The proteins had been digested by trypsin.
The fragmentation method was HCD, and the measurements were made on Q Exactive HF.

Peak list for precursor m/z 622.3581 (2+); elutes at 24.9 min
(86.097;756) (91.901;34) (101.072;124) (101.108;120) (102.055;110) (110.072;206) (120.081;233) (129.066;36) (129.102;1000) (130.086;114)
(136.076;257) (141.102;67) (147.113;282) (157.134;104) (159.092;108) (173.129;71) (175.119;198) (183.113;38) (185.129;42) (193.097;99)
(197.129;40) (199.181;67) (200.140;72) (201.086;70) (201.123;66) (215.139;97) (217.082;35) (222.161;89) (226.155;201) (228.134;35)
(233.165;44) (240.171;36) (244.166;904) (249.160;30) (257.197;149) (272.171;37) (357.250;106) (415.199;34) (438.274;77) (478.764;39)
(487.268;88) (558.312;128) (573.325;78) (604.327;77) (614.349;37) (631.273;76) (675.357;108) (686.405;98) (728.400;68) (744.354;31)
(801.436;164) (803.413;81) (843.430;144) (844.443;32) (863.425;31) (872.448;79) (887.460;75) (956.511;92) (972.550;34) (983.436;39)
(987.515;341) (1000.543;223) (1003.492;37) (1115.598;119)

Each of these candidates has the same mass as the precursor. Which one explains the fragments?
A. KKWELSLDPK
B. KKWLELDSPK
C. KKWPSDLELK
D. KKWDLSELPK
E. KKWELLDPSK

The answer is D, KKWDLSELPK.

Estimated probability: 99%
Annotated peaks: Imm-L/I 86.097 | a1 101.108 | Imm-E 102.055 | y1-H2O 129.102 | y1-NH3 130.086 | y1 147.113 | Imm-W 159.092 | internal LS-CO 173.129 | internal LS-H2O 183.113 | internal LS 201.123 | internal SE 217.082 | y2-H2O 226.155 | b2-NH3 240.171 | y2 244.166 | b2 257.197 | y3 357.250 | internal WDL 415.199 | y5 573.325 | y6 686.405 | y7 801.436 | b7 887.460 | a8 972.550 | y8 987.515 | b8 1000.543